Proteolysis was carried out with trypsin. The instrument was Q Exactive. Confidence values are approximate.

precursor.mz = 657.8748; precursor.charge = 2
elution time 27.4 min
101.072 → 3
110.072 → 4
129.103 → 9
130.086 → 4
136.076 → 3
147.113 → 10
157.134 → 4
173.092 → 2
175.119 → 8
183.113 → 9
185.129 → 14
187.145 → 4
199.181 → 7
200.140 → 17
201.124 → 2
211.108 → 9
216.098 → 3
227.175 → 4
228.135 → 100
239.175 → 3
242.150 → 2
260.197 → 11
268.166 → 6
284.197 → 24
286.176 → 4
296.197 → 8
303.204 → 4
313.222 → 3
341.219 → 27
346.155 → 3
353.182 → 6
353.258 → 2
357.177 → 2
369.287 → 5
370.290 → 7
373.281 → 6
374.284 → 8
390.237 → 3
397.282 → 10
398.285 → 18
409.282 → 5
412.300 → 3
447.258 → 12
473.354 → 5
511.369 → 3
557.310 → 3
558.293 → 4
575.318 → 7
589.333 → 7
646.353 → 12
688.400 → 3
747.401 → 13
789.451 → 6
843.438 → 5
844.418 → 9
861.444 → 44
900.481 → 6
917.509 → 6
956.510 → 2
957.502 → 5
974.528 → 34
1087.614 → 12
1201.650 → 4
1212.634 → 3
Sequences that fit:
1. INIINTAQGSGVK - 99%
Modifications: none
Order not shown by the fragments: G11-V12
Assigned peaks: 228.135 (b2), 861.444 (y9), 974.528 (y10), 341.219 (b3), 200.140 (a2), 747.401 (y8), 1087.614 (y11), 447.258 (y5), 646.353 (y7), 147.113 (y1), 211.108 (b2-NH3), 129.103 (y1-H2O), 844.418 (y9-NH3), 575.318 (y6), 199.181 (internal II-CO), 843.438 (y9-H2O), 957.502 (y10-NH3), 130.086 (y1-NH3), 227.175 (internal II), 286.176 (y3-NH3), 558.293 (y6-NH3), 1201.650 (y12), 303.204 (y3), 216.098 (internal NT), 390.237 (y4), 101.072 (Q immonium), 557.310 (y6-H2O), 313.222 (a3), 173.092 (internal TA), 956.510 (y10-H2O)
Probable co-eluting peptide: IATIQTVGGSGALK, 2+, precursor 658.39. Ions: 185.129 (b2), 260.197 (y2), 589.333 (y7), 688.400 (y8), 789.451 (y9), 917.509 (y10)